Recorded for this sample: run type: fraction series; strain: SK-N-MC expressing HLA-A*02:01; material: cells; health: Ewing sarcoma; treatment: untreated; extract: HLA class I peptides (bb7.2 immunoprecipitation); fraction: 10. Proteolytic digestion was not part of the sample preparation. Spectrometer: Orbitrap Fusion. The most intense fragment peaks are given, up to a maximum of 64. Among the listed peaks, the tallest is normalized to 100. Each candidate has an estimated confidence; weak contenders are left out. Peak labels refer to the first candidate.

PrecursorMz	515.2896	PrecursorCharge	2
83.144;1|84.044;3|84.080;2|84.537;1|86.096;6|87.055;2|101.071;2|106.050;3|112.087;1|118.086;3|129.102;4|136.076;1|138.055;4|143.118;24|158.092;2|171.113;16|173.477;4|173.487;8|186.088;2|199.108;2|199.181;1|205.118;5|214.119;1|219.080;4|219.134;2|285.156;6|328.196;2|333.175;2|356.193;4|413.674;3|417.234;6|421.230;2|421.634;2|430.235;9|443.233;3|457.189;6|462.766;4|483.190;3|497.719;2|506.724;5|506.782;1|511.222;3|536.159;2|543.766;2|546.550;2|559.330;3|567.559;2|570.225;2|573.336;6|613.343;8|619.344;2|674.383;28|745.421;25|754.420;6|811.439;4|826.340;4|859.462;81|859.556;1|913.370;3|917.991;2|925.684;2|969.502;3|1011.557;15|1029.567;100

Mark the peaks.
86.10 immonium L/I; 87.06 immonium N; 106.05 y1+; 112.09 immonium R-NH3; 143.12 a2+; 158.09 int(NA-CO); 171.11 b2+; 186.09 int(NA); 199.11 int(PT); 214.12 int(VN); 219.13 y2+; 285.16 b3+; 328.20 a4+; 356.19 b4+; 417.23 y4+; 421.23 y8-H2O++; 430.24 y8++; 443.23 int(NATR); 462.77 b9++; 573.34 y5+; 613.34 b6+; 674.38 y6+; 745.42 y7+; 811.44 b8+; 859.46 y8+; 1029.57 parent+

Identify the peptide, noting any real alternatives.
AVNATRPTLS [0.99]
Further peaks fit a co-eluting peptide: AM[Oxidation]YTSQQSV, 2+, precursor 515.73. Ions: 118.09 y1+; 205.12 y2+; 219.08 b2+; 333.18 y3+; 483.19 b4+; 570.23 b5+; 826.34 b7+; 913.37 b8+